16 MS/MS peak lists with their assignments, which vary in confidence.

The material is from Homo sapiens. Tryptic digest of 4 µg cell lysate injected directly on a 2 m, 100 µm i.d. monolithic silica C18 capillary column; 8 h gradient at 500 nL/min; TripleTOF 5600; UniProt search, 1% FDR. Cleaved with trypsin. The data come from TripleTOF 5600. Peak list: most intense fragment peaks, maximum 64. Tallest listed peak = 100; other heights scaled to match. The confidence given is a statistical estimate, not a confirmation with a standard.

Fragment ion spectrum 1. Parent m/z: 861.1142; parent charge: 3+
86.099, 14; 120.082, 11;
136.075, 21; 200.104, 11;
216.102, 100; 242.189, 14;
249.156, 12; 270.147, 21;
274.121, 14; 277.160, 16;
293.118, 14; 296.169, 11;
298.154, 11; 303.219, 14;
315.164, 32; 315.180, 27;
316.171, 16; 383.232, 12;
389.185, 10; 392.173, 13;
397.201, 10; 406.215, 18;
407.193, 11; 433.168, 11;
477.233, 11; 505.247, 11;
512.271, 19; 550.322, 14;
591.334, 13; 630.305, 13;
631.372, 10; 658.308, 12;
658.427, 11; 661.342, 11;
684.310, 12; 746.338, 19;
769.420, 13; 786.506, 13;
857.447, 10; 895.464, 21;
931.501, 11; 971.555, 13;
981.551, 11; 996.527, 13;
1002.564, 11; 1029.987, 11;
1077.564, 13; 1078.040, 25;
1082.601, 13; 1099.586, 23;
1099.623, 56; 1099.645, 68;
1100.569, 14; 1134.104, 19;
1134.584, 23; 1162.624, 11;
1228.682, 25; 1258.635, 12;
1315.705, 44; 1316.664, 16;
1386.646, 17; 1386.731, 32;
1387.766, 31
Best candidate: TNVLYELAQYASEPSEQELLRK
Confidence: fairly high
Cleavages seen: 12 of 21 | Residues whose order the peaks leave open: T1-N2, Y5-E6, L7-Y10, S15-E16, E18-L20, R21-K22
Explained peaks: y2 (303.22); y5 (658.43); y6 (786.51); y8 (1002.56); y9 (1099.62); y9++ (550.32); y10 (1228.68); y11 (1315.71); y12 (1386.73); y16++ (931.50); y18++ (1077.56); y19++ (1134.10); b2 (216.10); b3 (315.16); y9-NH3 (1082.60); immonium L/I (86.10); immonium Y (136.08)

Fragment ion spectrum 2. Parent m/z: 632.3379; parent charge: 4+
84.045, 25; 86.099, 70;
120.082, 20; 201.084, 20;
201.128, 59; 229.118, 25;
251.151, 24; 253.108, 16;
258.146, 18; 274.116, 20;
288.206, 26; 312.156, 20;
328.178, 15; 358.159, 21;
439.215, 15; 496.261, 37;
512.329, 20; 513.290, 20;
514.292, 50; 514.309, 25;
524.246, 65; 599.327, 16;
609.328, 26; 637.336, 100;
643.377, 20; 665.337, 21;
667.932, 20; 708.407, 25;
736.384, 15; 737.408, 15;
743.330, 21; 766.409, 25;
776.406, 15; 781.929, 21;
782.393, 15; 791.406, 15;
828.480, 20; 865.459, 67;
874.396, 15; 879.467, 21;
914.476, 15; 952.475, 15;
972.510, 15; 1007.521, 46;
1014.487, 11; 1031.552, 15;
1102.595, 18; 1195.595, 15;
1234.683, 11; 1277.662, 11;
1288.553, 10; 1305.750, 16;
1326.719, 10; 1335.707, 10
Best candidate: HLSDAIVEVEEALIQIHDPELR
Confidence: fairly high
Cleavages seen: 7 of 21 | Residues whose order the peaks leave open: H1-L2, S3-A5, V7-I14, I16-D18, P19-E20, L21-R22
Explained peaks: y2 (288.21); y4 (514.29); y7 (879.47); y8 (1007.52); b2 (251.15); b5 (524.25); b6 (637.34); y9-H2O (1102.60); int. EVE (358.16); immonium E-H2O (84.05); immonium L/I (86.10)

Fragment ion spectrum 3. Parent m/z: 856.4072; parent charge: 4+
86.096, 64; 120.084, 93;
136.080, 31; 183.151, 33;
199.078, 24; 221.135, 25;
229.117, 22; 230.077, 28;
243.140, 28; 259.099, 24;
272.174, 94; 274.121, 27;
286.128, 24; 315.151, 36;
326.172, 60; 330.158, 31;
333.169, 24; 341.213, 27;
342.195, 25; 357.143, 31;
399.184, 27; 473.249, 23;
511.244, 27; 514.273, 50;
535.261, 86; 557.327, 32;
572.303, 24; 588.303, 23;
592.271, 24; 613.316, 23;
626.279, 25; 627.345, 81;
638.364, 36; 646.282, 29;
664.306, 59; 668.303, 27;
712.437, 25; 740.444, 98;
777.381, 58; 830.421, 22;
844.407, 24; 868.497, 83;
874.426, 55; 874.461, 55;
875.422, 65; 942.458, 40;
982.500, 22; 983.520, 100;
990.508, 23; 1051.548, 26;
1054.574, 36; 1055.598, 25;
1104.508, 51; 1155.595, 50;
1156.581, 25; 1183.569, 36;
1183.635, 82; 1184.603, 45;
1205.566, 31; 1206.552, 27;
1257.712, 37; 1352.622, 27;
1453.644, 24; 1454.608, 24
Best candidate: DRIELLQDAEPLDFNAETFTDDPLESESGR
Confidence: fairly high
Cleavages seen: 13 of 29 | Residues whose order the peaks leave open: D1-E4, E10-E17, F19-T20, S26-R30
Explained peaks: y5 (535.26); y6 (664.31); y7 (777.38); y8 (874.43); y10 (1104.51); y12 (1352.62); y13 (1453.64); b4 (514.27); b5 (627.35); b6 (740.44); b7 (868.50); b8 (983.52); b9 (1054.57); y6-H2O (646.28); y12-NH3++ (668.30); a6 (712.44); int. PLD (326.17); immonium L/I (86.10); immonium F (120.08)

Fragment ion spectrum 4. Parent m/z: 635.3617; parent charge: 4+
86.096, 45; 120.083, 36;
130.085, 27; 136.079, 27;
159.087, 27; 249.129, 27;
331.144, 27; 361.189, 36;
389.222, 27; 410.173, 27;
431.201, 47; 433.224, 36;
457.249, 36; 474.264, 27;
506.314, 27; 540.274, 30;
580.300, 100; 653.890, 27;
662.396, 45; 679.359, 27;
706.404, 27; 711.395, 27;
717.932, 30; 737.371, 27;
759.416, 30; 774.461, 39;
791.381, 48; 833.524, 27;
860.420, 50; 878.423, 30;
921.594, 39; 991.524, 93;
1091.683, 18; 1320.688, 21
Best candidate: RFEFPNSLIQSQAVGHLIAAVLK
Confidence: fairly high
Cleavages seen: 8 of 22 | Residues whose order the peaks leave open: R1-E3, F4-N6, S11-Q12, A13-V14, G15-K23
Explained peaks: y9 (921.59); y11 (1091.68); y13++ (653.89); y14++ (717.93); y15++ (774.46); b3 (433.22); b6 (791.38); b7 (878.42); y1-NH3 (130.09); b7-H2O (860.42); b7-NH3++ (431.20); immonium L/I (86.10); immonium F (120.08)

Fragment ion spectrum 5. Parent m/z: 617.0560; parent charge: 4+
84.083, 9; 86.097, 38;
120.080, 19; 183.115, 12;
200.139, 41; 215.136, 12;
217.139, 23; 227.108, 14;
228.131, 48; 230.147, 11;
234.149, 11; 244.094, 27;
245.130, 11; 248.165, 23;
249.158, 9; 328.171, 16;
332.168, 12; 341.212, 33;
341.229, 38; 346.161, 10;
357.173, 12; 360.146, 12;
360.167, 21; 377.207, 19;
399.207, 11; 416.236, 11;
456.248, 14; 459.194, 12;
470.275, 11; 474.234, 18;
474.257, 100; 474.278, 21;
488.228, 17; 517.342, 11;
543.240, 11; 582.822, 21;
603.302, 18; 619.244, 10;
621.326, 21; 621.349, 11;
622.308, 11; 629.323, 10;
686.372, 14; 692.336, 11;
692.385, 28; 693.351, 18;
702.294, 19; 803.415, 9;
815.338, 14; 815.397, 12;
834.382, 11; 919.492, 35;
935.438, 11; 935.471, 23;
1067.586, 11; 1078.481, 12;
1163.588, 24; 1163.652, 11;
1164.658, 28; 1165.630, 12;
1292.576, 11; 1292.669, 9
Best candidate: NLIPFDQMTIEDLNEAFPETK
Confidence: fairly high
Cleavages seen: 7 of 20 | Residues whose order the peaks leave open: N1-L2, P4-I10, E11-L13, N14-A16, E19-K21
Explained peaks: y3 (377.21); y4 (474.26); y5 (621.33); y8 (935.44); y11 (1292.58); b2 (228.13); b3 (341.21); y2-H2O (230.15); y3-NH3 (360.17); y4-H2O (456.25); y5-H2O (603.30); a2 (200.14); int. LNE (357.17); int. QMTI (474.23); int. PFDQM (619.24); immonium L/I (86.10); immonium F (120.08)

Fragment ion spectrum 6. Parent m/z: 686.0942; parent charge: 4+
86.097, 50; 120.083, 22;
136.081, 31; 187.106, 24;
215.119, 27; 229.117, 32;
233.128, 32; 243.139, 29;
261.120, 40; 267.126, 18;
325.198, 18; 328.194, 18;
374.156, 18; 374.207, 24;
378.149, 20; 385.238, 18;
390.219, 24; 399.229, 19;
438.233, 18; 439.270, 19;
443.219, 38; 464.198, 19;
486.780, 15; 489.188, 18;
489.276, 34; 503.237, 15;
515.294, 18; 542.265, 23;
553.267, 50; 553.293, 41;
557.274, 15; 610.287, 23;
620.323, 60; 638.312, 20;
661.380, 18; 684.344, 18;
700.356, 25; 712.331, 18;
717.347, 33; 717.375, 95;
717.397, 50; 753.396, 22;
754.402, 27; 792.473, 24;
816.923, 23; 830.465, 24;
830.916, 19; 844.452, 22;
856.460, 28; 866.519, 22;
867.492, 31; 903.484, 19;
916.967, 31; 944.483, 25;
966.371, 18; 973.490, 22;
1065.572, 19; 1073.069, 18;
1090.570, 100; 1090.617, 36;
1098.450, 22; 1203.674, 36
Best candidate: NFSNFC(+57.02)NVDVVEILPYLPC(+57.02)LTAR
Confidence: fairly high
Cleavages seen: 6 of 22 | Residues whose order the peaks leave open: N1-D9, V10-I13, P15-Y16, C19-R23
Explained peaks: y5 (620.32); y6 (717.38); y7 (830.47); y9 (1090.57); y10 (1203.67); b9 (1098.45); y6-NH3 (700.36); b8-NH3 (966.37); int. DVVE (443.22); immonium L/I (86.10); immonium F (120.08)

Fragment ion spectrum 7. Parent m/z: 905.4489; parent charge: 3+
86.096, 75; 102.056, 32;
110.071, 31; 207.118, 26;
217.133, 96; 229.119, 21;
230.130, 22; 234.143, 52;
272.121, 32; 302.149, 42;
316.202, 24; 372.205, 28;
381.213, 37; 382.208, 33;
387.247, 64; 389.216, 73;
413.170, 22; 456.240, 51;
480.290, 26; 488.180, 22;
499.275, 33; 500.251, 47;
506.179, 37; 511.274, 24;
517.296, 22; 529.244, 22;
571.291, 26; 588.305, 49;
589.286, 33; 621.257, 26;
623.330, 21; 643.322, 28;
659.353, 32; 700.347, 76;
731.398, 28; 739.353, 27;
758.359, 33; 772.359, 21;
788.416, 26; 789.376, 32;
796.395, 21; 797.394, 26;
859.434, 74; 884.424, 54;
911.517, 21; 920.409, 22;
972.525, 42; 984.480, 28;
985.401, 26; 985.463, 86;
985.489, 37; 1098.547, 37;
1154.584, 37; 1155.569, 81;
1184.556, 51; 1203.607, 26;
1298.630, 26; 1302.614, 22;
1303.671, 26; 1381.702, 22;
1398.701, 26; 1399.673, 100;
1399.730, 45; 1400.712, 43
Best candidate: EEIAVGTPSTLKSMM(+15.99)SSSIWESLSK
Confidence: very low
Also possible: EEIAVGTPSTLKSM(+15.99)MSSSIWESLSK, very low
Explained peaks for the leading candidate: y2 (234.14); b7 (700.35); b8 (797.39); b9 (884.42); b10 (985.49); b11 (1098.55); b15++ (796.40); b22++ (1184.56); a1 (102.06); immonium L/I (86.10)

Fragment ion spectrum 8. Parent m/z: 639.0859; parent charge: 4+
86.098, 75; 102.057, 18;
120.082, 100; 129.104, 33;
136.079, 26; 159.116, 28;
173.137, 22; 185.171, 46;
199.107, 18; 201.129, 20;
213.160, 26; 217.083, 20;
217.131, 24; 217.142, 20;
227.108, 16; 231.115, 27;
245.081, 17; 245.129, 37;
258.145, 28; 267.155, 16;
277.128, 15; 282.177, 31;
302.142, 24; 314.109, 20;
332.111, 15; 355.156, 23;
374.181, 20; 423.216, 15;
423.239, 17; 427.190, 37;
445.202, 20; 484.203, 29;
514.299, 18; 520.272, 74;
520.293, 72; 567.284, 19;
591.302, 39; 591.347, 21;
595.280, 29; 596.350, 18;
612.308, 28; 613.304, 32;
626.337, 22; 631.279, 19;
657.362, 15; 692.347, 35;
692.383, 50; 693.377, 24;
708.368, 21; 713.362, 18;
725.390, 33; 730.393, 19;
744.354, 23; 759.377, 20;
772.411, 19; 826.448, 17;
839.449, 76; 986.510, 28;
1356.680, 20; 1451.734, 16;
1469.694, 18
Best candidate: VLSVDESIIKPEQEFFTAPFEK
Confidence: fairly high
Cleavages seen: 6 of 21 | Residues whose order the peaks leave open: V1-L2, S3-K10, E12-E14, F15-A18, F20-K22
Explained peaks: y3 (423.22); y4 (520.27); y8 (986.51); y12 (1469.69); b2 (213.16); b11++ (591.35); y2-H2O (258.15); y10-H2O++ (613.30); b3-H2O (282.18); int. DES (332.11); int. PEQE (484.20); immonium L/I (86.10); immonium F (120.08)

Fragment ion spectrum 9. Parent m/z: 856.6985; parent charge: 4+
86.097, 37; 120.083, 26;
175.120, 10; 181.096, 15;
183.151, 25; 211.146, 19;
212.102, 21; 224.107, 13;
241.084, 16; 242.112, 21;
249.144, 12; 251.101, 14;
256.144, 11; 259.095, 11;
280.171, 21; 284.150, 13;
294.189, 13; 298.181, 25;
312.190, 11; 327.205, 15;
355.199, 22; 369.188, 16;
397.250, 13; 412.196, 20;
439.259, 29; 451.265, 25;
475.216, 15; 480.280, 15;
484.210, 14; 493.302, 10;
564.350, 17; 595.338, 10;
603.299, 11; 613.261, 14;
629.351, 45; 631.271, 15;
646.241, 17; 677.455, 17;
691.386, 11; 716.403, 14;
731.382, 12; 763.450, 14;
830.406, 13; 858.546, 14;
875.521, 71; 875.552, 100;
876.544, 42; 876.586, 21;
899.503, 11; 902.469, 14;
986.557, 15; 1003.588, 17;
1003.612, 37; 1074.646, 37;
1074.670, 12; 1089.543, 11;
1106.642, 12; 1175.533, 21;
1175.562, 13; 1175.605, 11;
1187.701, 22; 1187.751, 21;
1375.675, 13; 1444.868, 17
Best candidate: EEGVSFLINTFEGGGC(+57.02)GQPSGILAQPTLLYLR
Confidence: fairly high
Cleavages seen: 9 of 31 | Residues whose order the peaks leave open: G3-P19, S20-I22, P26-L28, Y30-L31
Explained peaks: y1 (175.12); y3 (451.27); y4 (564.35); y7 (875.52); y8 (1003.59); y9 (1074.65); y10 (1187.70); y13 (1444.87); b2 (259.10); y8-NH3 (986.56); y8-H2O++ (493.30); b2-H2O (241.08); b5-H2O (484.21); b6-H2O (631.27); int. PSG (242.11); int. PTL (312.19); int. PSGI (355.20); immonium L/I (86.10); immonium F (120.08)

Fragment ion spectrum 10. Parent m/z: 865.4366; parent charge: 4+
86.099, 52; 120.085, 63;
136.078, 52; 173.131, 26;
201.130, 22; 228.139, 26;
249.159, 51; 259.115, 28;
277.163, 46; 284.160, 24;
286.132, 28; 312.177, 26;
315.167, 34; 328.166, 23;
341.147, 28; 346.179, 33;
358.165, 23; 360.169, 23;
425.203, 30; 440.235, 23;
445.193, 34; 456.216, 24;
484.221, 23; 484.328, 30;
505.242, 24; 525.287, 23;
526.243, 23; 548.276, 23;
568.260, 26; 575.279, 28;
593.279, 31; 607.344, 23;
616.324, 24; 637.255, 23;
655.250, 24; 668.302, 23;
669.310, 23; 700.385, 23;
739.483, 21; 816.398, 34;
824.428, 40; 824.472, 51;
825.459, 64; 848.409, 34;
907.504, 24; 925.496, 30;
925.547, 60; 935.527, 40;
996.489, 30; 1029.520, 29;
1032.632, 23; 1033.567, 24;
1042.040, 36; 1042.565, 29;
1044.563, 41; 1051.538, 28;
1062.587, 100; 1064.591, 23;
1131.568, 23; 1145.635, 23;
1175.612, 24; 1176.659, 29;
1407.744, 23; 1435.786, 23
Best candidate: LYEFDLIDGYFPTVNYTTMIHTPENPVIR
Confidence: fairly high
Cleavages seen: 7 of 28 | Residues whose order the peaks leave open: L1-D5, L6-F11, P12-T17, T18-I20, P23-N25, P26-R29
Explained peaks: y4 (484.33); y7 (824.47); y8 (925.50); y9 (1062.59); y12 (1407.74); y18++ (1042.04); b5 (668.30); y8-H2O (907.50); y9-H2O (1044.56); a2 (249.16); int. TVN (315.17); int. FPT-H2O (328.17); int. PEN (341.15); int. FPT (346.18); immonium L/I (86.10); immonium Y (136.08)

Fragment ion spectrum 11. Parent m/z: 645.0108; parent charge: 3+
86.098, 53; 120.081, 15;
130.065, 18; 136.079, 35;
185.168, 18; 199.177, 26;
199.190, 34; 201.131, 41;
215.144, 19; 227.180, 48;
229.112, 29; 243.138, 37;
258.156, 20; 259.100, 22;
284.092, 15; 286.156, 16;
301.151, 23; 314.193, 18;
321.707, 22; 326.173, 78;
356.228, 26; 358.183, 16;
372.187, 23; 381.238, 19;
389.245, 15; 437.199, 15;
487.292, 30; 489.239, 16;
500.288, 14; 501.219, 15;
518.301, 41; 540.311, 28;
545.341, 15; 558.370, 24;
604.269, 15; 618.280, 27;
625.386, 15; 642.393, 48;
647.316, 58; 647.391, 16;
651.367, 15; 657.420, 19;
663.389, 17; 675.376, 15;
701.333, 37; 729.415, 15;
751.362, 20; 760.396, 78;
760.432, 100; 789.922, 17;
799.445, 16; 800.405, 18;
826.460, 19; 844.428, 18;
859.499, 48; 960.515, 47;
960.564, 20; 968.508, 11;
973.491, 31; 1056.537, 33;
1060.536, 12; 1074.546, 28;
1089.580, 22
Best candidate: LLEPLDYETVIEELEK
Confidence: fairly high
Cleavages seen: 7 of 15 | Residues whose order the peaks leave open: E3-Y7, L14-K16
Explained peaks: y3 (389.25); y5 (647.32); y6 (760.40); y8 (960.52); y9 (1089.58); b2 (227.18); b7 (844.43); b8 (973.49); b9 (1074.55); b9-H2O (1056.54); a2 (199.18); int. PLD (326.17); int. PLDY (489.24); int. EELE (501.22); int. PLDYE (618.28); immonium L/I (86.10)

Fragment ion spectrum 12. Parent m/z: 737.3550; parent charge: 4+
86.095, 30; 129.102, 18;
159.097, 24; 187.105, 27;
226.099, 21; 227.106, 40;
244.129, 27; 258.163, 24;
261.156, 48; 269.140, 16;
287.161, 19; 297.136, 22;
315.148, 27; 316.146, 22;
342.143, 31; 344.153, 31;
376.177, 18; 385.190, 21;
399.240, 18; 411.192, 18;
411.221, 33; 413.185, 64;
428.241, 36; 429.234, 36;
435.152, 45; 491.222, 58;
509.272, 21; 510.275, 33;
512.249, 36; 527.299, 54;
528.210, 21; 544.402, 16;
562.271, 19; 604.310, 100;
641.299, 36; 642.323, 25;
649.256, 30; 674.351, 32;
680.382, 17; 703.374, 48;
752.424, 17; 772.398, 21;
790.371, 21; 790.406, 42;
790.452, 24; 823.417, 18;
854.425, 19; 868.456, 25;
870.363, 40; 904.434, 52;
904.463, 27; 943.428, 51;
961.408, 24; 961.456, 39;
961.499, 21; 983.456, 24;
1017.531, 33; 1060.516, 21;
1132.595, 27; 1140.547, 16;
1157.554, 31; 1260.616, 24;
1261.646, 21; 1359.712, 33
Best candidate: QWIVFDGDVDPEWVENLNSVLDDNK
Confidence: fairly high
Cleavages seen: 15 of 24 | Residues whose order the peaks leave open: Q1-W2, F5-D8, D10-W13, E15-N16, N24-K25
Explained peaks: y2 (261.16); y3 (376.18); y4 (491.22); y5 (604.31); y6 (703.37); y7 (790.41); y8 (904.43); y9 (1017.53); y9++ (509.27); y11 (1260.62); y12 (1359.71); b2 (315.15); b3 (428.24); b4 (527.30); b8 (961.46); b9 (1060.52); y2-NH3 (244.13); y7-H2O (772.40); b2-H2O (297.14); b4-NH3 (510.28); b8-H2O (943.43); b10-H2O (1157.55); int. WIV (399.24); int. PEW (413.19); int. FDGD (435.15); int. DPEW (528.21); int. PEWVE (641.30); immonium L/I (86.10)

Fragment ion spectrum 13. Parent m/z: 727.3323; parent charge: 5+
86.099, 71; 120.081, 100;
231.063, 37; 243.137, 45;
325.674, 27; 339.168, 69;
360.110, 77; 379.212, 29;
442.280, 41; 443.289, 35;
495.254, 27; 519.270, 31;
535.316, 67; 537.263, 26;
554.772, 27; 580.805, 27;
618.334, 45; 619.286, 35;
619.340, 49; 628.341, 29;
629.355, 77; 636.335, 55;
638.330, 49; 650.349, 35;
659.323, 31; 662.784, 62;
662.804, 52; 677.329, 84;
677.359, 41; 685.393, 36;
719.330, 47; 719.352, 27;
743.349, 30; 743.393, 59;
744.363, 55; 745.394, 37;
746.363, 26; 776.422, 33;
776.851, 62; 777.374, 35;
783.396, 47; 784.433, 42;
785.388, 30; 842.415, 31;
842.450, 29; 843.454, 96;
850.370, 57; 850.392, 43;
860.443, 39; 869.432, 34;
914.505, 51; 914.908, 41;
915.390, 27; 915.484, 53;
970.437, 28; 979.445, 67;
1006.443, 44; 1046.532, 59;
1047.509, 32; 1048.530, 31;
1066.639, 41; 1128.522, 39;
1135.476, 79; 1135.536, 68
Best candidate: KADYQAVDDEIEANLEEFDISEDDIDDGFRR
Confidence: fairly high
Cleavages seen: 13 of 30 | Residues whose order the peaks leave open: K1-A6, V7-D9, I11-E12, A13-L15, E22-D26, G28-R31
Explained peaks: y4 (535.32); y5 (650.35); y5++ (325.67); y10++ (619.29); y11++ (662.78); y12++ (719.33); y13++ (776.85); y14++ (850.39); y15++ (914.91); y16++ (979.45); y19++ (1128.52); b6 (677.33); b6++ (339.17); b9 (1006.44); b10 (1135.48); y7-H2O (860.44); y16-H2O++ (970.44); b6-H2O (659.32); immonium L/I (86.10); immonium F (120.08)

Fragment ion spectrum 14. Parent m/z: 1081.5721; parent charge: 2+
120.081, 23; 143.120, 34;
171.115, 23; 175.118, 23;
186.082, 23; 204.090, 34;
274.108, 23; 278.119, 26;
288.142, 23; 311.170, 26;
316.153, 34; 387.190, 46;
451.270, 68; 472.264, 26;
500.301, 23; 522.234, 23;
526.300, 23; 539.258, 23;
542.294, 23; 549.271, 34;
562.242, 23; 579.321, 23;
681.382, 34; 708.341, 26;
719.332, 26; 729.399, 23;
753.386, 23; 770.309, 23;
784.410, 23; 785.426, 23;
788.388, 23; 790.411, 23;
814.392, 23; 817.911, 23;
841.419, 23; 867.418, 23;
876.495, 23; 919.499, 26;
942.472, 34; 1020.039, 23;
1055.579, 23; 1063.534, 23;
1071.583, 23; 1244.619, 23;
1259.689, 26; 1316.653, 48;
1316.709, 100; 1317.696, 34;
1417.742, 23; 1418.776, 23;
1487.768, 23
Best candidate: AVFSILNTGGFLGTFADYIR
Confidence: fairly high
Cleavages seen: 7 of 19 | Residues whose order the peaks leave open: A1-V2, F3-N7, G9-L12, G13-T14, F15-D17, Y18-I19
Explained peaks: y1 (175.12); y3 (451.27); y6 (784.41); y8 (942.47); y12 (1316.65); y13 (1417.74); b2 (171.12); y4-NH3 (549.27); b13-H2O (1259.69); a2 (143.12); immonium F (120.08)

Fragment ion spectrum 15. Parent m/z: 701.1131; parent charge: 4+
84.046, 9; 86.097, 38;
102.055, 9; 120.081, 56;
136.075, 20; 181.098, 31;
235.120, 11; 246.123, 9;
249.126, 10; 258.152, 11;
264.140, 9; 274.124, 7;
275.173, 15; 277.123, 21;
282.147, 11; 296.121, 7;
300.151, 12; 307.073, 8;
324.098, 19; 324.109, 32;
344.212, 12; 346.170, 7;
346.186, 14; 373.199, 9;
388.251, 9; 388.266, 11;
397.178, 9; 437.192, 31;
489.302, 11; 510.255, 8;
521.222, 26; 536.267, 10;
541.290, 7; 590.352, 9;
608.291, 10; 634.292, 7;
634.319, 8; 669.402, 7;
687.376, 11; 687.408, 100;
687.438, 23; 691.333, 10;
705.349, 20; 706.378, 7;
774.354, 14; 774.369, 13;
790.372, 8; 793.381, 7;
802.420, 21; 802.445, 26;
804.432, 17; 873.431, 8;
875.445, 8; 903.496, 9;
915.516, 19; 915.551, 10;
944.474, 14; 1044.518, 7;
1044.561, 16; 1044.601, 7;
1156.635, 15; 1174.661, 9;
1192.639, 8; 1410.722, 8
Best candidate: YC(+57.02)LVAVPHGNDIASLFELDPTTLQK
Confidence: fairly high
Cleavages seen: 10 of 24 | Residues whose order the peaks leave open: Y1-C2, V4-F16, Q24-K25
Explained peaks: y2 (275.17); y3 (388.25); y4 (489.30); y5 (590.35); y6 (687.41); y6++ (344.21); y7 (802.42); y8 (915.52); y9 (1044.56); b2 (324.10); b3 (437.19); y6-H2O (669.40); y12-H2O++ (687.38); int. PH (235.12); int. C(+57.02)L (274.12); int. PHGNDI (634.29); immonium E-H2O (84.05); immonium L/I (86.10); immonium E (102.06); immonium F (120.08); immonium Y (136.08)

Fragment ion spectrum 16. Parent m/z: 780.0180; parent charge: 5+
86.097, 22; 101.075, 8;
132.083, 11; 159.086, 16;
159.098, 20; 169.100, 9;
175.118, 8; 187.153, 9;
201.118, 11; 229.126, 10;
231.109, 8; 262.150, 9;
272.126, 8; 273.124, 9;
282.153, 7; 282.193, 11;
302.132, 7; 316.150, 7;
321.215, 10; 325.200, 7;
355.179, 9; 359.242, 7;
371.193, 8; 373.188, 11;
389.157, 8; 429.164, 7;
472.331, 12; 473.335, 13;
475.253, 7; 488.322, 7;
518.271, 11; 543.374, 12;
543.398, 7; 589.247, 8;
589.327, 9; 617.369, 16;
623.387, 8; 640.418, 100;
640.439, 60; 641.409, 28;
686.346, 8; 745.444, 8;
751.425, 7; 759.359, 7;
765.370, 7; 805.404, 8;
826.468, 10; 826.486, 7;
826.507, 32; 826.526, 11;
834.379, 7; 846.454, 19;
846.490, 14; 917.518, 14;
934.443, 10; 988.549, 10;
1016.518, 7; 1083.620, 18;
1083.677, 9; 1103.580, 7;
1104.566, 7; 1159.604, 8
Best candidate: GDVTDTEQLAQEMLIISHHPSLVAVQSGLWPALLAR
Confidence: fairly high
Cleavages seen: 9 of 35 | Residues whose order the peaks leave open: G1-V3, T4-T6, E7-I15, I16-Q26, S27-L29, P31-A32, L34-A35
Explained peaks: y1 (175.12); y3 (359.24); y4 (472.33); y6 (640.42); y7 (826.49); y10 (1083.62); y21+++ (751.43); b3 (272.13); b6 (589.25); y2-NH3 (229.13); y6-NH3 (623.39); int. DVT (316.15); int. WPA (355.18); int. EQL (371.19); immonium L/I (86.10)